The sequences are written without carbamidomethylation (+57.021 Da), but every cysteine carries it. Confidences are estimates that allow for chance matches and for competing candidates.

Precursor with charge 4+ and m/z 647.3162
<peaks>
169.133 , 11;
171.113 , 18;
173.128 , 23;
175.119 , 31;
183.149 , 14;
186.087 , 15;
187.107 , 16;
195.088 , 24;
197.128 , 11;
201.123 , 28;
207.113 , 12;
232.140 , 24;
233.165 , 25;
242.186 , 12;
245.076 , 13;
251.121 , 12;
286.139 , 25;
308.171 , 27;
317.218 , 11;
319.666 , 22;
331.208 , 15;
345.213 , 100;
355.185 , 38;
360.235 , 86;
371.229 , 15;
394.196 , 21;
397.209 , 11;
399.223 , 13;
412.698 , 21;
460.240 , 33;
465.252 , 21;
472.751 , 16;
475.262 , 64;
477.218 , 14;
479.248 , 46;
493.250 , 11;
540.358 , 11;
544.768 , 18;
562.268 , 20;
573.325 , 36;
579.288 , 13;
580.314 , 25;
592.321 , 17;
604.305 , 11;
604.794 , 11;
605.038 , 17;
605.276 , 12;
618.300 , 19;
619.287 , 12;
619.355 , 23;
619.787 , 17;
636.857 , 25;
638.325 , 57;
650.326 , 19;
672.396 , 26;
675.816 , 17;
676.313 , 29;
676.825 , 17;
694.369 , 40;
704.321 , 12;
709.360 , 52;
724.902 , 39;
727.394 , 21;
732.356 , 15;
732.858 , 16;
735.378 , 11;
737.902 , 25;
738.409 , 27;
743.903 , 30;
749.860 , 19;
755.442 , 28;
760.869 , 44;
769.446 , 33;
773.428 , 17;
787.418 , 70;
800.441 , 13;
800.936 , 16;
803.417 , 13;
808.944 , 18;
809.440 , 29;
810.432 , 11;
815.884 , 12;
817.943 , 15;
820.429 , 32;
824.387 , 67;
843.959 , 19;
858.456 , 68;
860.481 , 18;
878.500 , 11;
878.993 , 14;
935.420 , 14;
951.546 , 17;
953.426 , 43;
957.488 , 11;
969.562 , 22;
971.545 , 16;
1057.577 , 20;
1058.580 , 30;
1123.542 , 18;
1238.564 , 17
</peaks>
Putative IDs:
1) IGHGQVIDHMFLDGLEDAYDKGR | 0.99
Mods: none
Explained intensity: 39%
Bond coverage: 19 of 22
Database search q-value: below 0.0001
Observed mass: 2585.236 Da
Order not shown by the fragments: I1-G2, G4-Q5, I7-D8
Annotation: 175.119 is y1 | 232.140 is y2 | 360.235 is y3 | 475.262 is y4 | 638.325 is y5 | 319.666 is y5 2+ | 709.360 is y6 | 355.185 is y6 2+ | 824.387 is y7 | 412.698 is y7 2+ | 953.426 is y8 | 477.218 is y8 2+ | 1123.542 is y10 | 562.268 is y10 2+ | 1238.564 is y11 | 619.787 is y11 2+ | 749.860 is y13 2+ | 171.113 is b2 | 308.171 is b3 | 493.250 is b5 | 592.321 is b6 | 820.429 is b8 | 957.488 is b9 | 479.248 is b9 2+ | 544.768 is b10 2+ | 618.300 is b11 2+ | 732.356 is b13 2+ | 760.869 is b14 2+ | 935.420 is y8-H2O | 286.139 is int(LDG) | 399.223 is int(LDGL) | 732.858 is b13 2+ isotope
Likely also present: IKELEGVLSLADVIDPTK, charge 3, m/z 647.37; its peaks: 242.186 is b2 | 345.213 is y3 | 371.229 is b3 | 460.240 is y4 | 573.325 is y5 | 672.396 is y6 | 769.446 is b7 | 787.418 is y7 | 858.456 is y8 | 969.562 is b9 | 971.545 is y9

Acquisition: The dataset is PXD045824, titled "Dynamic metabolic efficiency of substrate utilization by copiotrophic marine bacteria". The study's record names Alteromonas macleodii and Ruegeria pomeroyi DSS-3. Sample details: strain: DSS-3; material: cells; medium: glucose + acetate. The protease used was trypsin. Instrument of acquisition: Orbitrap Fusion.